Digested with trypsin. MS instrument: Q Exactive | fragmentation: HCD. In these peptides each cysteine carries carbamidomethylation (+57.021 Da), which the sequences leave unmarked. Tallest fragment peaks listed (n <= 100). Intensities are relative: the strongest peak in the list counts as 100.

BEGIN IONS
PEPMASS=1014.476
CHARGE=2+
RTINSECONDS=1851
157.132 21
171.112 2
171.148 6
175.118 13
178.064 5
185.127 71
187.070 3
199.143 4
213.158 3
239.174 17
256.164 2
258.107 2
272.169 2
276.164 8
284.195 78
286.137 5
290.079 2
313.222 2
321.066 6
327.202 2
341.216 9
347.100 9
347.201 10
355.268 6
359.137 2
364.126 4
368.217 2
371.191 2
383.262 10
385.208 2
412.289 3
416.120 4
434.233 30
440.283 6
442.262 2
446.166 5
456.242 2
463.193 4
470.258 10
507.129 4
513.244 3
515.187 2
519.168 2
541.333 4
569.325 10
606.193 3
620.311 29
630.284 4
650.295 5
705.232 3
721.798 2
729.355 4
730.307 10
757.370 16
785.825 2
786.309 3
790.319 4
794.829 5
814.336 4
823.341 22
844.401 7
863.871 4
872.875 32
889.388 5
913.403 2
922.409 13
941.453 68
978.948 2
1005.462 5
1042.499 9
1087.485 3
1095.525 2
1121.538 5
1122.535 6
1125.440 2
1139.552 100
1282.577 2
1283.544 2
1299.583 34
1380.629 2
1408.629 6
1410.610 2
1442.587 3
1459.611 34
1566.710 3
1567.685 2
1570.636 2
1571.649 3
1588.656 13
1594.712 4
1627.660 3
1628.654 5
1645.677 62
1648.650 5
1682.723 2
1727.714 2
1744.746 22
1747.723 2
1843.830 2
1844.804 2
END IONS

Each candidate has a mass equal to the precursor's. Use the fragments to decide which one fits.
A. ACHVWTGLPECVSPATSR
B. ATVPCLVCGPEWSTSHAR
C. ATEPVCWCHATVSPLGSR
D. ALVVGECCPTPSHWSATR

D; ALVVGECCPTPSHWSATR. The number of matched b and y ions is 5 for A, 3 for B, 2 for C and 32 for D.

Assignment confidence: 0.99
Annotation:
a2 157.132
int(VV-CO) 171.148
y1 175.118
b2 185.127
int(GE) 187.070
int(VV) 199.143
int(LV) 213.158
int(VVG) 256.164
y2 276.164
b3 284.195
int(VGE) 286.137
int(EC) 290.079
int(CC) 321.066
int(GEC) 347.100
y3 347.201
a4 355.268
int(CPT) 359.137
b4 383.262
int(VVGE) 385.208
a5 412.289
y4 434.233
b5 440.283
int(VGEC) 446.166
int(GECC) 507.129
y9-NH3^2 513.244
int(CCPT) 519.168
a6 541.333
b6 569.325
y5 620.311
y11^2 650.295
y12-NH3^2 721.798
b7 729.355
y12^2 730.307
y6 757.370
y13-H2O^2 785.825
y13^2 794.829
y14-H2O^2 814.336
y14^2 823.341
y7 844.401
y15-H2O^2 863.871
y15^2 872.875
b8 889.388
y16-H2O^2 913.403
y16^2 922.409
y8 941.453
y17^2 978.948
parent-H2O^2 1005.462
y9 1042.499
b10 1087.485
y10-H2O 1121.538
y10-NH3 1122.535
y10 1139.552
y11 1299.583
a13 1380.629
b13 1408.629
y12-NH3 1442.587
y12 1459.611
a14 1566.710
y13-H2O 1570.636
y13-H2O M+1 1571.649
y13 1588.656
b14 1594.712
y14-H2O 1627.660
y14-NH3 1628.654
y14 1645.677
y15-NH3 1727.714
y15 1744.746